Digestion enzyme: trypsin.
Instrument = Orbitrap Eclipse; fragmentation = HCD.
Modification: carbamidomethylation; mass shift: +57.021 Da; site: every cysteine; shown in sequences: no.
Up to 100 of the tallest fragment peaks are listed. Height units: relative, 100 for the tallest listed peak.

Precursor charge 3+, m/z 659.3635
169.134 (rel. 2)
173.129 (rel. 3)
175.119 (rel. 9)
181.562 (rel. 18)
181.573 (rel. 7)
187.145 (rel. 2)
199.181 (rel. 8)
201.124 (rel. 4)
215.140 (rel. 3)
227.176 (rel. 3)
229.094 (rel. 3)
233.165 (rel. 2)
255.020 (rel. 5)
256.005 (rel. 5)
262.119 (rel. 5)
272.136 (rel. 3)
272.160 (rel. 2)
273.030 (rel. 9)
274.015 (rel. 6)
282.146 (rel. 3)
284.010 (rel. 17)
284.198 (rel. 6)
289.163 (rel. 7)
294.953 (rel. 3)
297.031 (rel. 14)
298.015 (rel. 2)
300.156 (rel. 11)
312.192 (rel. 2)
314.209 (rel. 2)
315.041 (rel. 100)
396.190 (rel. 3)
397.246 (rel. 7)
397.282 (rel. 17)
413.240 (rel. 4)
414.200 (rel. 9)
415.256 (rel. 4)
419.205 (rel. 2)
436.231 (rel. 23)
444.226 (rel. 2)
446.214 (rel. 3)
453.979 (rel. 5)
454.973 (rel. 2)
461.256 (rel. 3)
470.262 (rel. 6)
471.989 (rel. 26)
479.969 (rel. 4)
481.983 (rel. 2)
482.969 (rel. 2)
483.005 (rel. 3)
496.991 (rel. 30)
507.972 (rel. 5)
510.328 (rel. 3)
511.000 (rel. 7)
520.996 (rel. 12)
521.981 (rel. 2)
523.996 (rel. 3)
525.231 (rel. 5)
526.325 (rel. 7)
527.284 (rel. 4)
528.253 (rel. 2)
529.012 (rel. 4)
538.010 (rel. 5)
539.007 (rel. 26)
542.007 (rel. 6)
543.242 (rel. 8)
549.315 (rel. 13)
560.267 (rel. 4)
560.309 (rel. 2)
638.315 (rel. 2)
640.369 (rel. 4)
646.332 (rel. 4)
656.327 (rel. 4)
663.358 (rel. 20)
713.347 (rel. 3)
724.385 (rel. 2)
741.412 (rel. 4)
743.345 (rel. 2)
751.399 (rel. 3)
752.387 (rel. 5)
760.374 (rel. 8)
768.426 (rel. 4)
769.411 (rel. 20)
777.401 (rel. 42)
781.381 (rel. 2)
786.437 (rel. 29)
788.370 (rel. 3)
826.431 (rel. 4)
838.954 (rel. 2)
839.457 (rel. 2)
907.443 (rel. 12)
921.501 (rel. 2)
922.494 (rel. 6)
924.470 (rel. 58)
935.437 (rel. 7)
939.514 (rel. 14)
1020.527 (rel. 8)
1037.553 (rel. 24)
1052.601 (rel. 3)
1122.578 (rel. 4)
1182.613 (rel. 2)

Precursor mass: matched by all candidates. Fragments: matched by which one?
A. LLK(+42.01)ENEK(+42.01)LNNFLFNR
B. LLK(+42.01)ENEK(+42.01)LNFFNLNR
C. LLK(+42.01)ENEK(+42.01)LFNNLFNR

Option C.

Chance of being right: 0.90
Identified fragments:
924.470: y_7
777.401: y_6
1037.553: y_8
436.231: y_3
769.411: b_6
663.358: y_5
397.282: b_3
939.514: b_7
549.315: y_4
907.443: y_7-NH3
175.119: y_1
414.200: K(+42.01)EN internal
543.242: K(+42.01)ENE internal
1020.527: y_8-NH3
760.374: y_6-NH3
199.181: a_2
526.325: b_4
289.163: y_2
470.262: b_7 2+
922.494: b_7-NH3
752.387: b_6-NH3
646.332: y_5-NH3
741.412: a_6
640.369: b_5
413.240: LK(+42.01)E internal
527.284: LK(+42.01)EN internal
1052.601: b_8
227.176: b_2
751.399: b_6-H2O
396.190: K(+42.01)EN-H2O internal
272.136: y_2-NH3
461.256: b_7-H2O 2+
419.205: y_3-NH3
560.309: EK(+42.01)LF internal
921.501: b_7-H2O